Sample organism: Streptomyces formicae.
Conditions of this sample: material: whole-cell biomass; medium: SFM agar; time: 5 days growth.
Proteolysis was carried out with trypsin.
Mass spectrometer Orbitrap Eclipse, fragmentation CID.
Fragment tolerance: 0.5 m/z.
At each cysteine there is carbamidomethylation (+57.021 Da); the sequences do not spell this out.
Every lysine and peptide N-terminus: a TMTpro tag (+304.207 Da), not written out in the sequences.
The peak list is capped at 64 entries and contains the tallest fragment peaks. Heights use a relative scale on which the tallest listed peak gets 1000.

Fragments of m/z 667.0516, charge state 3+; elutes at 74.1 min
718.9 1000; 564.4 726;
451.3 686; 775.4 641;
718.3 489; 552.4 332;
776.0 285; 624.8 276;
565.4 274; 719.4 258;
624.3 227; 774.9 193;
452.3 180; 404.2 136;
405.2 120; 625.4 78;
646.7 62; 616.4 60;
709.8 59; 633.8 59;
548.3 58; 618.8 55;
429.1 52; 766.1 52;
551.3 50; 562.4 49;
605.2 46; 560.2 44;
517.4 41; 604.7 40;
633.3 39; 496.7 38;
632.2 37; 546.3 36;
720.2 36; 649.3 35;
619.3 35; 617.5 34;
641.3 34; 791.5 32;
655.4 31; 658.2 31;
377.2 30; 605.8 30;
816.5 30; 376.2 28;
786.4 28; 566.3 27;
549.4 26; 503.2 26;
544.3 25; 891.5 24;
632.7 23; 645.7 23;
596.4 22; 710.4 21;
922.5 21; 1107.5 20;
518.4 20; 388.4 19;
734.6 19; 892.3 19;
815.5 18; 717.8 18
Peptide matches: {"IVVCDTDTGAVLK": "99%"}
Modifications: only the fixed ones
Precursor error: +0.7 ppm
Bonds covered: 7 of 12
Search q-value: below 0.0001
Organism: Streptomyces formicae
Order taken from the database: I1-V2, C4-D5, T6-D7, T8-G9, A10-V11
Matched peaks: y(1) at 451.3 | y(2) at 564.4 | y(4) at 734.6 | b(2) at 517.4 | b(3) at 616.4 | b(5) at 891.5 | b(7) at 1107.5 | b(11)(2+) at 718.9 | b(12)(2+) at 775.4 | b(9)-18(2+) at 624.3 | y(1) iso1 at 452.3 | y(2) iso1 at 565.4